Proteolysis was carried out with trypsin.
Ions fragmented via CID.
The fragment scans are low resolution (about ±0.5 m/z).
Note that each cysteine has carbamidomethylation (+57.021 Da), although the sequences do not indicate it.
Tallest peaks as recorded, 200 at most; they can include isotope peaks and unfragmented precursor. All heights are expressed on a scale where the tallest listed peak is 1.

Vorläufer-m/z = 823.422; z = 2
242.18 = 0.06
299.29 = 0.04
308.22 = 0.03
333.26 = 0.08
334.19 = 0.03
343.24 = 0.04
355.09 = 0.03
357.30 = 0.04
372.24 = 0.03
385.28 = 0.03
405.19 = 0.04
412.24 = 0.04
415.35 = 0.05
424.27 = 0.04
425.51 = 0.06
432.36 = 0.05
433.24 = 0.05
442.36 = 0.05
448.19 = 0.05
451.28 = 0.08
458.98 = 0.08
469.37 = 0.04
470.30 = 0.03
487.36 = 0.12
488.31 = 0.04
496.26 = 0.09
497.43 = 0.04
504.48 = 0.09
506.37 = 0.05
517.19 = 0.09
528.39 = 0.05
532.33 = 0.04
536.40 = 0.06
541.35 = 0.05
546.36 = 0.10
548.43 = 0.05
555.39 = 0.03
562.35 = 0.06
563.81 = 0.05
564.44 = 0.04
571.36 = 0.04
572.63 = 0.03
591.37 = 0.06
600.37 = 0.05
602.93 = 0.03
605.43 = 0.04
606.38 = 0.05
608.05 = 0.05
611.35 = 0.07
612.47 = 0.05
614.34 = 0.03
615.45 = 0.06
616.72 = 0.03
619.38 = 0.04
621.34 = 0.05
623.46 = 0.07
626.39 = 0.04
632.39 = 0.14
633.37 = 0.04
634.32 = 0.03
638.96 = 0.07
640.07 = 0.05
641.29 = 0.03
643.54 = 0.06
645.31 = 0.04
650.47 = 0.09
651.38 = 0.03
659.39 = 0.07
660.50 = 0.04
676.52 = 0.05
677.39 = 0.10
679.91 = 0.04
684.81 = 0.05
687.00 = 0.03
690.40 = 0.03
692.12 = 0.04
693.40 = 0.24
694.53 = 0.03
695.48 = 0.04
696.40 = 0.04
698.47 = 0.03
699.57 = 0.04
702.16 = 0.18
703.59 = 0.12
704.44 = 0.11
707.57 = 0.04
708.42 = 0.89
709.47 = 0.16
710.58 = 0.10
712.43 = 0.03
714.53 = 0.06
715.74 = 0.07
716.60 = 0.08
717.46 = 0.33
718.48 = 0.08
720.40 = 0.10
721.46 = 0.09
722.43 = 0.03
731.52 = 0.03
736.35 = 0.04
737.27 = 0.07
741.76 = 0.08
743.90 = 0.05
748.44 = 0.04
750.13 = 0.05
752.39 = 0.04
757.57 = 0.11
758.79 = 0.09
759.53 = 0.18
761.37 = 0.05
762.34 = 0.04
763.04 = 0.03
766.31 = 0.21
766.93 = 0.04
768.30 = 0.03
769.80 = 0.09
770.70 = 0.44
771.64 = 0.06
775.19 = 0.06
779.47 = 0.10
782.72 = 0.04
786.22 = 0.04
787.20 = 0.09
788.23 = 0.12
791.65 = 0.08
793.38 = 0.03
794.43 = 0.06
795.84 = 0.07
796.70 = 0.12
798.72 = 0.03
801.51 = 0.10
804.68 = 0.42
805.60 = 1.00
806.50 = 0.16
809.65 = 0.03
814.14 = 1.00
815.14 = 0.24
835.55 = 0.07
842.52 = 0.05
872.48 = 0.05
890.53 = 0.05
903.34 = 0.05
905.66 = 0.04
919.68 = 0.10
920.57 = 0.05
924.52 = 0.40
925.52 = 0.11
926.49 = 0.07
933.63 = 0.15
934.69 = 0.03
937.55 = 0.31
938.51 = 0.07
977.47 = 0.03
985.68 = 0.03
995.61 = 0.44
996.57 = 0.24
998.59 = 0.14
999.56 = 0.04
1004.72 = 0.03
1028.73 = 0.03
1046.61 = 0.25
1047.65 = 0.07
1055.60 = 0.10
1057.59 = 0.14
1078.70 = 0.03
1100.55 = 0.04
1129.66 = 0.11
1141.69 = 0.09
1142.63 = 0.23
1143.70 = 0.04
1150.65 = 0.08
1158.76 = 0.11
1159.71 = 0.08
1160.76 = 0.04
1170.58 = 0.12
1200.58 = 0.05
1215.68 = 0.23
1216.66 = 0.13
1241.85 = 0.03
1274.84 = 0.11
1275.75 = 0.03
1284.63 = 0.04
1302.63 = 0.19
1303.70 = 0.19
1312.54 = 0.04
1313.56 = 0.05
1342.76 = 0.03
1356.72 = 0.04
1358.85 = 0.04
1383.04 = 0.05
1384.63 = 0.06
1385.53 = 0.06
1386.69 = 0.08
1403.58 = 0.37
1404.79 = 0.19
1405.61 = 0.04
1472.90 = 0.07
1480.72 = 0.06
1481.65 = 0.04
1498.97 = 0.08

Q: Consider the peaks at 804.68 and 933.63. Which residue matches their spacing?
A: Observed difference: 128.95. Matching residue: glutamate (E). Residue mass: 129.04.

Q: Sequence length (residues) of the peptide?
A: Its length is 14 residues.

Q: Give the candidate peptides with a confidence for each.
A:
1. DKQDILETADVKDR (0.99)

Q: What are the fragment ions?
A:
ion	m/z
precursor-H2O^2	814.14
y(7)	804.68
y(9)	1046.61
y(10)-NH3	1142.63
y(13)^2	766.31
y(12)^2	702.16
y(8)	933.63
y(5)	632.39
y(6)	703.59
b(4)	487.36
b(10)	1129.66
y(11)	1274.84
y(4)	517.19
y(10)-H2O	1141.69
y(9)+i	1047.65
b(7)	842.52
b(5)	600.37
b(4)+i	488.31
b(6)-NH3	696.40
b(6)-H2O	695.48
b(4)-H2O	469.37
y(5)+i	633.37
y(10)-NH3+i	1143.70
b(3)	372.24
y(8)+i	934.69
y(11)+i	1275.75

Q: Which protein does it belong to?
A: Lon protease 1 (lon1, P37945), residues 177 to 190.

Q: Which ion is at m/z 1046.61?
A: The peak at m/z 1046.61 is the ion y(9), which here means the last 9 residues (LETADVKDR), charge 1+.

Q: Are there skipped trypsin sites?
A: No cut occurred after K2 and K12, so the count is 2.

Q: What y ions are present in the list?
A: y4, y5, y6, y7, y8, y9, y11, y12 and y13.